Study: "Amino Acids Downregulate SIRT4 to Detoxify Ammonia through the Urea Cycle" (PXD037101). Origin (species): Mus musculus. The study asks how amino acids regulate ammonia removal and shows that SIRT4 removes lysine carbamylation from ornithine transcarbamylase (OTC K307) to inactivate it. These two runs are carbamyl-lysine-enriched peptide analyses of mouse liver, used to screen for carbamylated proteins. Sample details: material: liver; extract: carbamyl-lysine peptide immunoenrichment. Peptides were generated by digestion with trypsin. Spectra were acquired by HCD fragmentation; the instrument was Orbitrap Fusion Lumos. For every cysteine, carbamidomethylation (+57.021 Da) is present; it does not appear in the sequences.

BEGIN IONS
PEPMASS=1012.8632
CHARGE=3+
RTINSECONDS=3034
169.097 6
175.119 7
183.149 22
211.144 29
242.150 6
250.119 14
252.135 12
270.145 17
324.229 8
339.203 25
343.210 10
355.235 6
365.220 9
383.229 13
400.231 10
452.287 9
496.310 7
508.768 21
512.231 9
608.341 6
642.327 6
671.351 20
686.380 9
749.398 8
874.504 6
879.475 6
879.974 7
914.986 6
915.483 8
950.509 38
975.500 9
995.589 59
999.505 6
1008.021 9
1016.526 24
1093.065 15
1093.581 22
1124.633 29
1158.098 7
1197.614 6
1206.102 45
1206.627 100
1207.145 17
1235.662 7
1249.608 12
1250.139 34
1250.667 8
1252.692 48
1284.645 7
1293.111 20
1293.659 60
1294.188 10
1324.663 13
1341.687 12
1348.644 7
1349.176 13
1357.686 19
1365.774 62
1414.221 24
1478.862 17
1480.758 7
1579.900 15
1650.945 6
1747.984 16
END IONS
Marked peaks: y1 175.119, y4 400.231, y9 915.483, y10 1016.526, y10 2+ 508.768, y13 1341.687, y13 2+ 671.351, y15 2+ 749.398, y17 2+ 879.475, y18 2+ 914.986, y19 2+ 950.509, y20 2+ 1008.021, y22 2+ 1093.065, y24 2+ 1206.102, b2 211.144, b3 324.229, b4 452.287, y10-NH3 999.505, y13-NH3 1324.663, y15-NH3 1480.758, y24-NH3 2+ 1197.614, y26-NH3 2+ 1284.645, b6-H2O 608.341, a2 183.149, int. PLQ 339.203, y17 2+ isotope 879.974
Best match: LPLQSSPEGLDAAFIGVPLDTGTSNRPGAR
ID confidence: 99%
Not ruled out: nothing close
PTMs: none
Elemental formula: C132H214N38O44
Monoisotopic mass: 3035.5676 Da
Intensity explained: 33%
Backbone bonds with an ion: 15 of 29
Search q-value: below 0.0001
From protein: Guanidino acid hydrolase, mitochondrial (Agmat, A2AS89)
Observed mass: 3035.568 Da
Residues the ladder does not order: L1-P2, P7-E8, G9-L10, F14-I15, G16-V17, P18-D20, G22-R26, P27-A29
Another precursor seems to contribute: NYPATIIQEPLVLTEPAR/2 at m/z 1013.05, with y3 343.210, y6 686.380, y9 995.589, y10 1124.633, y11 1252.692, y12 1365.774, y13 1478.862, y14 1579.900, y15 1650.945